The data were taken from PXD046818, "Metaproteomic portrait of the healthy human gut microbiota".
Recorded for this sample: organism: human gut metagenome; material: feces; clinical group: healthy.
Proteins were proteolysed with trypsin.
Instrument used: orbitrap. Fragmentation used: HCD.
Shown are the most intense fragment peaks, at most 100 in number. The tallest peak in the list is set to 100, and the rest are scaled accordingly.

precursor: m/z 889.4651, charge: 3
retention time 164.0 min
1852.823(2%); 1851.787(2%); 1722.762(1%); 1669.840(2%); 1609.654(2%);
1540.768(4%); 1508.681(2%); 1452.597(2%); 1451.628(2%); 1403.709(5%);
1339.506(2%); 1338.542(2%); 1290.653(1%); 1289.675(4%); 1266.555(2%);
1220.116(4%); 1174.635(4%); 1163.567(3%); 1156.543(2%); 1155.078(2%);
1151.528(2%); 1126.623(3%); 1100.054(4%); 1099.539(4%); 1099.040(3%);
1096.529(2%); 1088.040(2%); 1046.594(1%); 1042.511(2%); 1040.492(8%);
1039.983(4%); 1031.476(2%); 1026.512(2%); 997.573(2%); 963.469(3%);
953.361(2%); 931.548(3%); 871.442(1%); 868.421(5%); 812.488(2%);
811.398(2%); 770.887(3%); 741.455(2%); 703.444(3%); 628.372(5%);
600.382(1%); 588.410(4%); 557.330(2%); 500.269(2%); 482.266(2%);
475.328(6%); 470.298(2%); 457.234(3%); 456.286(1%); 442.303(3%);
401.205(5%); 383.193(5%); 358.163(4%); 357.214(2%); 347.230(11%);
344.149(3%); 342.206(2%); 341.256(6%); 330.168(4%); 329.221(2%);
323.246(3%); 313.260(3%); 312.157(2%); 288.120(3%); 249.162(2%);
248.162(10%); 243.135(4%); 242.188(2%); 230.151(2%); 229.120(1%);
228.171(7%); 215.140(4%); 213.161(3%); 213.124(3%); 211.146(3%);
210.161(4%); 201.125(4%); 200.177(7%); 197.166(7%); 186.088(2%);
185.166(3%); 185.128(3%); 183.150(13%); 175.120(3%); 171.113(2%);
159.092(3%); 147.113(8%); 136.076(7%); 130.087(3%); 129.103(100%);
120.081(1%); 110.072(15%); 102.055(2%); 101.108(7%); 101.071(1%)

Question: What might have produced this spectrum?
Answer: KVLESAIANAEHNDGADIDDLKVTK, probability 99%

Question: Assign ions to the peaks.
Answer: {"101.108": "a1", "102.055": "E immonium", "110.072": "H immonium", "129.103": "y1-H2O", "130.087": "y1-NH3", "147.113": "y1", "200.177": "a2", "210.161": "b2-H2O", "211.146": "b2-NH3", "228.171": "b2", "230.151": "y2-H2O", "248.162": "y2", "288.120": "internal ESA", "312.157": "internal LES-H2O", "313.260": "a3", "323.246": "b3-H2O", "329.221": "y3-H2O", "330.168": "internal LES", "341.256": "b3", "342.206": "internal VLE", "344.149": "internal DID", "347.230": "y3", "357.214": "internal DLK", "401.205": "internal LESA", "442.303": "a4", "456.286": "internal DLKV", "457.234": "internal IDDL", "470.298": "b4", "475.328": "y4", "557.330": "b5", "588.410": "y5", "628.372": "b6", "703.444": "y6", "741.455": "b7", "770.887": "y14²⁺", "812.488": "b8", "868.421": "b17²⁺", "931.548": "y8", "963.469": "y18²⁺", "997.573": "b10", "1031.476": "b20-NH3²⁺", "1039.983": "b20²⁺", "1040.492": "b20²⁺ isotope", "1096.529": "b21²⁺", "1099.040": "y21²⁺", "1099.539": "y21²⁺ isotope", "1126.623": "b11", "1163.567": "y22²⁺", "1174.635": "y11", "1220.116": "y23²⁺", "1289.675": "y12", "1403.709": "y13", "1540.768": "y14"}

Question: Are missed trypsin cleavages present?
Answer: Missed after K1 and K22; count 2.